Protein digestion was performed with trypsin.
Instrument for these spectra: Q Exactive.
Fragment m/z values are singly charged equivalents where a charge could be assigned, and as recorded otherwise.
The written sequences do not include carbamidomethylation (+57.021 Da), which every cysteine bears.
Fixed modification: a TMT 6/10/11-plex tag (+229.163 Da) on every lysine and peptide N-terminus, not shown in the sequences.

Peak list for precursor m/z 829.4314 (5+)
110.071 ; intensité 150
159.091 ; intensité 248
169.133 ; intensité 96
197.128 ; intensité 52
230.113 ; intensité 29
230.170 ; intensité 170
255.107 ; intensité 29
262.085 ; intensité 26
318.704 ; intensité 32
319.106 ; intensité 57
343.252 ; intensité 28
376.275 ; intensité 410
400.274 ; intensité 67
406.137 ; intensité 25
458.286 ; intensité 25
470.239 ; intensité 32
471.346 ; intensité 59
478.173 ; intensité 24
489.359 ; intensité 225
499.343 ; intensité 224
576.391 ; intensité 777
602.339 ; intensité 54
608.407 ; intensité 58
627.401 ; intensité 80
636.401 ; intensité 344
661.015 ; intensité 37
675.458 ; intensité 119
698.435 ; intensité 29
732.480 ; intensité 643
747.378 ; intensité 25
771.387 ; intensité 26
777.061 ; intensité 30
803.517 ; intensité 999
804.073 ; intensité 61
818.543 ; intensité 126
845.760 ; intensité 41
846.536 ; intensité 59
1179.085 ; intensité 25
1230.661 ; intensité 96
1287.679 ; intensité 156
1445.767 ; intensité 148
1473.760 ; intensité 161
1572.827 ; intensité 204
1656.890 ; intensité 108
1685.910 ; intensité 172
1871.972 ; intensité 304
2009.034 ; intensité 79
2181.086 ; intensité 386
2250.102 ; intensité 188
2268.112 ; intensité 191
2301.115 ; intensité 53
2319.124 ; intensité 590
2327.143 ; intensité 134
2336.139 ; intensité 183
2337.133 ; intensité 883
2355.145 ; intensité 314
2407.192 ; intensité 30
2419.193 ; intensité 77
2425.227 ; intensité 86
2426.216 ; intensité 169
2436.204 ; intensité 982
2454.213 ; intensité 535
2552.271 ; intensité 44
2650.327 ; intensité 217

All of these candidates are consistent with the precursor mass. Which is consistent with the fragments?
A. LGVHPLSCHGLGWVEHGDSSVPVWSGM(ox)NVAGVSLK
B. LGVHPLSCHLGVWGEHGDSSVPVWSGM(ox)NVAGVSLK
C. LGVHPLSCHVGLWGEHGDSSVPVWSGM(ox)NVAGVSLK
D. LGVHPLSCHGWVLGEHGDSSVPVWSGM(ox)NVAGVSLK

Answer: D (LGVHPLSCHGWVLGEHGDSSVPVWSGM(ox)NVAGVSLK).

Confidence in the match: 0.98
Annotation: 110.071 [imm(H)], 159.091 [imm(W)], 169.133 [int(VP-CO)], 197.128 [int(VP)], 230.170 [cleaved tag], 262.085 [int(M(ox)N)], 318.704 [b4²⁺], 319.106 [int(GM(ox)N)], 343.252 [b1], 376.275 [y1], 400.274 [b2], 406.137 [int(SGM(ox)N)], 458.286 [b7-H2O²⁺], 470.239 [int(PVWS)], 471.346 [a3], 478.173 [int(WSGM(ox))], 489.359 [y2], 499.343 [b3], 576.391 [y3], 608.407 [a4], 636.401 [b4], 675.458 [y4], 732.480 [y5], 803.517 [y6], 818.543 [a6], 846.536 [b6], 1230.661 [b9], 1287.679 [b10], 1445.767 [a11], 1473.760 [b11], 1572.827 [b12], 1685.910 [b13], 1871.972 [b15], 2009.034 [b16], 2181.086 [b18], 2250.102 [b19-H2O], 2268.112 [b19], 2327.143 [a20], 2337.133 [b20-H2O], 2355.145 [b20], 2426.216 [a21], 2436.204 [b21-H2O], 2454.213 [b21], 2650.327 [b23]